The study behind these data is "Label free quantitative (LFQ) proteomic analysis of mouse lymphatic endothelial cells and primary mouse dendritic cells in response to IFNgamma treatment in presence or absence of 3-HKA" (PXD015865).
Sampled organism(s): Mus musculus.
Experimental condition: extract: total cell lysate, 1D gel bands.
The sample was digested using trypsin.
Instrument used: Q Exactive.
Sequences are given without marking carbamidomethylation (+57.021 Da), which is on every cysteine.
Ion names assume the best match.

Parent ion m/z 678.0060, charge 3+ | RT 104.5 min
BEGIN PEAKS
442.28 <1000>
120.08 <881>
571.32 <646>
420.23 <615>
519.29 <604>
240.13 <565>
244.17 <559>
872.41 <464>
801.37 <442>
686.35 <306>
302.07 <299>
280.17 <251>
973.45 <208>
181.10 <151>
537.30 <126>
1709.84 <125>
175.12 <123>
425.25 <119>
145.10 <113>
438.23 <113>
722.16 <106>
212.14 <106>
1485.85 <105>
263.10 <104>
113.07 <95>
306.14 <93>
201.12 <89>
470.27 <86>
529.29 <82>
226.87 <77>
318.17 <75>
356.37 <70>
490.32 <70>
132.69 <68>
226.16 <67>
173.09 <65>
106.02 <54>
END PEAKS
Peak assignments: 120.08 is imm F, 145.10 is internal TA-28, 173.09 is internal TA, 175.12 is y1, 201.12 is internal TV, 212.14 is a2, 240.13 is b2, 263.10 is internal FD, 420.23 is b4-18, 425.25 is y4-17, 438.23 is b4, 442.28 is y4, 519.29 is b5-18, 537.30 is b5, 571.32 is y5, 686.35 is y6, 801.37 is y7, 872.41 is y8, 973.45 is y9
Proposed peptide: (+26)-VNPTVFFDITADDEPLGR (probable, 90%)
Calculated mass: 2030.9949 Da; Intensity explained: 73%; Backbone bonds with an ion: 10 of 17; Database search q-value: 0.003; From protein: Peptidyl-prolyl cis-trans isomerase A (Ppia, P17742); Species: Mus musculus